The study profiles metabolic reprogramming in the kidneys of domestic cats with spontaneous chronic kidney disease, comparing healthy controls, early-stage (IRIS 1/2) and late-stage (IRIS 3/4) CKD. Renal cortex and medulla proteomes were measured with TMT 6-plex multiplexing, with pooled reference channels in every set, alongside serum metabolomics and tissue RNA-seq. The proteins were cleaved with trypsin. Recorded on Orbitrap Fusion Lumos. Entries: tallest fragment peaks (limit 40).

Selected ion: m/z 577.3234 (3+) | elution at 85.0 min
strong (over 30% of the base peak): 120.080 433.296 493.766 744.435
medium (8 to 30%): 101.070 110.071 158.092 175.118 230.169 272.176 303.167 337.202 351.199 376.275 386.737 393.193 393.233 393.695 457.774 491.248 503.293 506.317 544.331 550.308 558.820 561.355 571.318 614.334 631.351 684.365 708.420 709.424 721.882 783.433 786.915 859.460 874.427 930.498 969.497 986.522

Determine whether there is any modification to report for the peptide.
Yes, the following: a TMT 6/10/11-plex tag on the N-terminus.

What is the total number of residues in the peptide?
Residue count: 12.

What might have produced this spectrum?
{"[TMT6plex]-RWEVADLQSQLR": "very strong"}

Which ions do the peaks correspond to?
175.118  y1+
503.293  y4+
631.351  y5+
744.435  y6+
859.460  y7+
930.498  y8+
351.199  b3++
986.522  b6+
493.766  b6++
550.308  b7++
614.334  b8++
721.882  b10++
158.092  y1-NH3+
684.365  b3-NH3+
783.433  b4-NH3+
969.497  b6-NH3+
571.318  precursor-H2O+++
101.070  imm(Q)
230.169  tag ion

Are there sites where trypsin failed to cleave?
Cleavage did not occur after R1; the total is 1.